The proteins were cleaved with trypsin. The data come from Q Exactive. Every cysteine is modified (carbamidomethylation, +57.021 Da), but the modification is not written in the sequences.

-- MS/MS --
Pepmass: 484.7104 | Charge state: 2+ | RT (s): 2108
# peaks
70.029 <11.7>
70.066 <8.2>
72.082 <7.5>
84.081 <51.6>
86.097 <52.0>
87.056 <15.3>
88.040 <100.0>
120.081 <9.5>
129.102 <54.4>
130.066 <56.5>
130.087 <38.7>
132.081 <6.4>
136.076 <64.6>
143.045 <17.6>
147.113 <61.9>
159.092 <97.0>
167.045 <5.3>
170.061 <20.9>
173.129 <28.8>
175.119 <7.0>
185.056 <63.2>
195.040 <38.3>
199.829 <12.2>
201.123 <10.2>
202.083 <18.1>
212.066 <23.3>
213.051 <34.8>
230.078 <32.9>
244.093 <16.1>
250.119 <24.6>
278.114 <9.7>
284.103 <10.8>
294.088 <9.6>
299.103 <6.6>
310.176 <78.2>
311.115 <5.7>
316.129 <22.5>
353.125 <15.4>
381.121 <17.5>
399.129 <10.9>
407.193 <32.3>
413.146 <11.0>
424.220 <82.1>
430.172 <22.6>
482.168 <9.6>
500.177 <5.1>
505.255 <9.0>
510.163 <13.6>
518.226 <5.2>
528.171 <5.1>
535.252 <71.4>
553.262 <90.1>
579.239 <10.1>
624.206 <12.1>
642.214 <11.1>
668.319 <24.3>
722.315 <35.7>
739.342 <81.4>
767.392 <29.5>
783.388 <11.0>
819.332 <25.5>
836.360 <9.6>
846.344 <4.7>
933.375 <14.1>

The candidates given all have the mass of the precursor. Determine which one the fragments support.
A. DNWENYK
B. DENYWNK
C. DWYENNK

Select A (DNWENYK). Ion matches (b and y): 6 for A, 1 for B and 1 for C.

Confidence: 99%
Assignments: 84.081 = imm. K-NH3, 87.056 = imm. N, 88.040 = a1+, 129.102 = y1-H2O+, 130.087 = y1-NH3+, 136.076 = imm. Y, 147.113 = y1+, 159.092 = imm. W, 202.083 = a2+, 212.066 = b2-H2O+, 213.051 = b2-NH3+, 230.078 = b2+, 244.093 = int. EN, 250.119 = int. NY-CO, 278.114 = int. NY, 310.176 = y2+, 316.129 = int. WE, 399.129 = b3-NH3+, 407.193 = y3-NH3+, 424.220 = y3+, 430.172 = int. NWE, 528.171 = b4-NH3+, 535.252 = y4-H2O+, 553.262 = y4+, 642.214 = b5-NH3+, 722.315 = y5-NH3+, 739.342 = y5+, 836.360 = y6-NH3+